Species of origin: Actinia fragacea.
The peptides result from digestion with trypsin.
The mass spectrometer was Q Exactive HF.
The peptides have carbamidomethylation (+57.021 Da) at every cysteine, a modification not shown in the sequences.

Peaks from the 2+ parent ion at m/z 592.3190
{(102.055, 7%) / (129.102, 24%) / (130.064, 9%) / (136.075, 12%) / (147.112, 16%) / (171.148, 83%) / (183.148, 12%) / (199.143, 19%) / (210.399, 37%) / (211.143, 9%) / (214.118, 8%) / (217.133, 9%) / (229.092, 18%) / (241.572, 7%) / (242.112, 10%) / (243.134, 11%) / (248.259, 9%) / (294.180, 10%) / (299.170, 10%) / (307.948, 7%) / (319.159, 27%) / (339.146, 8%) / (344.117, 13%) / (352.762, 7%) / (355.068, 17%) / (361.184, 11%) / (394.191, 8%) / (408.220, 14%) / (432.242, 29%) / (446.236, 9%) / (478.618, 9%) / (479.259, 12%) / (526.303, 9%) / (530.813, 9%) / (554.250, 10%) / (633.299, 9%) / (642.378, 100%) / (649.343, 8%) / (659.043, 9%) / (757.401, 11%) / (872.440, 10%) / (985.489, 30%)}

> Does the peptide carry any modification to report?
No, nothing to report.

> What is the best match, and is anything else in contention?
VVNNDPIIGDK
Estimated confidence: almost certain
Other candidates: none

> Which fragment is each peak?
147.11 y1; 319.16 y3; 432.24 y4; 642.38 y6; 757.40 y7; 985.49 y9; 199.14 b2; 129.10 y1-H2O; 171.15 a2; 183.15 PI-CO internal; 211.14 PI internal; 214.12 VN internal; 229.09 NN internal; 344.12 NND internal

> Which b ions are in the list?
b2.

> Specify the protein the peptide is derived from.
Alpha-1,4 glucan phosphorylase (LOC116296092, A0A6P8HU41, Actinia tenebrosa), residues 633 to 643.

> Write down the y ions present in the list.
y1, y3, y4, y6, y7 and y9.